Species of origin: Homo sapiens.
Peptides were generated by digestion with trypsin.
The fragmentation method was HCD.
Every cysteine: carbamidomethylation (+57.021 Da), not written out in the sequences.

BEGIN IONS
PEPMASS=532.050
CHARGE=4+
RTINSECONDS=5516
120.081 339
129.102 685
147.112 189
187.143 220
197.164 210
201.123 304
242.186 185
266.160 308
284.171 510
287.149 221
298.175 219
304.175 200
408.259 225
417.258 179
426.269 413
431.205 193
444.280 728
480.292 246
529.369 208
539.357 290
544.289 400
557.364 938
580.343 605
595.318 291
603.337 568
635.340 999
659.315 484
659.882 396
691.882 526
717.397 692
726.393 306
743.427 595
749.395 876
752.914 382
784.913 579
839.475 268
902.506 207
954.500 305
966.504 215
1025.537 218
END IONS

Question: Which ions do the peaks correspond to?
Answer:
ion	m/z
y10(2+)	635.34
b5	557.36
y12(2+)	749.40
b4	444.28
y12-64(2+)	717.40
y1-18	129.10
b10(2+)	580.34
b7	743.43
y13(2+)	784.91
y10-64(2+)	603.34
y11(2+)	691.88
y2	284.17
y5	659.32
b4-18	426.27
y4	544.29
y11-64(2+)	659.88
y13-64(2+)	752.91
immonium F	120.08
y2-18	266.16
y5-64	595.32
b5-18	539.36
y4-64	480.29
y8	966.50
a5	529.37
y8-64	902.51
internal FR	304.18
y3	431.21
y1	147.11
b2	242.19
internal LFR	417.26

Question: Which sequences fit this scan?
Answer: KLTTLADLFRPPIDLM(ox)HK
Reliability: very strong

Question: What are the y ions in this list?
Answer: y1, y2, y3, y4, y5, y8, y10, y11, y12 and y13.

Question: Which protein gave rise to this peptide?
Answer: UBX domain-containing protein 7 (UBXN7, O94888), residues 134 to 151.

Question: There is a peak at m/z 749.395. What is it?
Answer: m/z 749.395 is identified as y12(2+), representing the last 12 residues (DLFRPPIDLMHK), charge 2+.

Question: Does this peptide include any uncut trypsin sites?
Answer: 1, after K1.